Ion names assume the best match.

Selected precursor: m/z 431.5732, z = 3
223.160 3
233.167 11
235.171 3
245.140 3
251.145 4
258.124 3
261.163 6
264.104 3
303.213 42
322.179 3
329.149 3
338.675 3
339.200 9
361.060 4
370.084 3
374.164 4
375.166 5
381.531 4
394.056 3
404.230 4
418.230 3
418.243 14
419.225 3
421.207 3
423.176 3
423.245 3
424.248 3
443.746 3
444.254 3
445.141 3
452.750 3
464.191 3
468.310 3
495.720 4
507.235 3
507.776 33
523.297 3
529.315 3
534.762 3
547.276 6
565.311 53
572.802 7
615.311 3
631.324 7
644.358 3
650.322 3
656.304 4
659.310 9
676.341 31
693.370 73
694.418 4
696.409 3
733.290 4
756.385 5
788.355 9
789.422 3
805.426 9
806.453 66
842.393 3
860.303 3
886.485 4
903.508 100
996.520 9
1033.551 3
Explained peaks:
233.167  a2
261.163  b2
303.213  y2
338.675  y5-NH3++
418.243  y3
443.746  y7-NH3++
507.776  y8-H2O++
565.311  y4
676.341  y5-NH3
693.370  y5
789.422  y6-NH3
806.453  y6
886.485  y7-NH3
903.508  y7
Proposed sequence: LFEPLQFDKR (secure, 99%)
Monoisotopic mass: 1291.6925 Da | Error: +4.1 ppm | Explained intensity: 69% | Bonds covered: 7 of 9

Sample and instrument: Sample origin: Adineta vaga. Conditions of this sample: material: whole animal soluble protein extract. Protein digestion was performed with trypsin. The instrument used was timsTOF Pro.